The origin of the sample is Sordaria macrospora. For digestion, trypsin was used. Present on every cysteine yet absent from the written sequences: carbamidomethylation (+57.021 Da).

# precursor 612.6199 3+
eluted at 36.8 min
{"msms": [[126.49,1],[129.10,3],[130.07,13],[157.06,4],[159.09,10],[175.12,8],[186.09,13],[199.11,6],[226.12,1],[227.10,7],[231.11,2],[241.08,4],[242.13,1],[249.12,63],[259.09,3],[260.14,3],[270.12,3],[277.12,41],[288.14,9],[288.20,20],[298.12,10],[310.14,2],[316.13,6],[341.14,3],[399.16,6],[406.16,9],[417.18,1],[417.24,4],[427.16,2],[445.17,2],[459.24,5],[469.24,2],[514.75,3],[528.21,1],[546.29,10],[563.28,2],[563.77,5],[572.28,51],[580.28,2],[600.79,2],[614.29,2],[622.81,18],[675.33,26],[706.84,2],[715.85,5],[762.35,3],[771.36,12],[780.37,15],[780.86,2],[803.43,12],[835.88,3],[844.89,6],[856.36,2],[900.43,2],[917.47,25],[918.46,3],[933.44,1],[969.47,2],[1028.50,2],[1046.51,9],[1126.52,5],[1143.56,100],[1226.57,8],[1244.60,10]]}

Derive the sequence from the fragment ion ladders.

Precursor at m/z 612.6199 and 3+, hence neutral mass 1834.838 Da.

Beginning at water plus a proton (19.018), read the y ions from the C-terminus:
y1 175.12: +156.10 = R
y2 288.20: +113.08 = L/I
y3 417.24: +129.04 = E
y4 546.29: +129.05 = E
y5 675.33: +129.04 = E
y6 803.43: +128.10 = K
y7 917.47: +114.04 = N
y8 1046.51: +129.04 = E
y9 1143.56: +97.05 = P
y10 1244.60: +101.04 = T
From the last y ion to the intact peptide (MH+): 591.25 = a gap of unknown composition

b-ion ladder, read starting at the N-terminus, from a single proton (1.007):
b2 277.12: +276.11 = a gap, perhaps E + F
b3 406.16: +129.04 = E

The complement of y 1244.60 lies 186.09 from b 406.16: W

The steps fix [276.11 Da]EWTPENKEEELR, where a mass stands for residues that they leave open. Any L could be I.

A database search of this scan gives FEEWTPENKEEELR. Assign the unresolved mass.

Gap 276.11 -> FE (276.111)
Whole peptide: calculated 1834.837 Da, measured 1834.838.

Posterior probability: 0.99
Interpreted peaks:
159.09 immonium W
175.12 y(1)
199.11 internal-TP
227.10 internal-PE
241.08 internal-EE-H2O
249.12 a(2)
259.09 internal-EE
260.14 internal-WT-CO
270.12 internal-WT-H2O
277.12 b(2)
288.14 internal-WT
288.20 y(2)
298.12 internal-EW-H2O
316.13 internal-EW
341.14 internal-PEN
406.16 b(3)
417.18 internal-EWT
417.24 y(3)
427.16 internal-EEW-H2O
445.17 internal-EEW
459.24 y(7)²⁺
469.24 internal-PENK
514.75 y(8)-H2O²⁺
546.29 y(4)
563.28 y(9)-H2O²⁺
563.77 y(9)-NH3²⁺
572.28 y(9)²⁺
614.29 y(10)-NH3²⁺
622.81 y(10)²⁺
675.33 y(5)
706.84 y(11)-H2O²⁺
715.85 y(11)²⁺
771.36 y(12)-H2O²⁺
780.37 y(12)²⁺
803.43 y(6)
835.88 y(13)-H2O²⁺
844.89 y(13)²⁺
900.43 y(7)-NH3
917.47 y(7)
1028.50 y(8)-H2O
1046.51 y(8)
1143.56 y(9)
1244.60 y(10)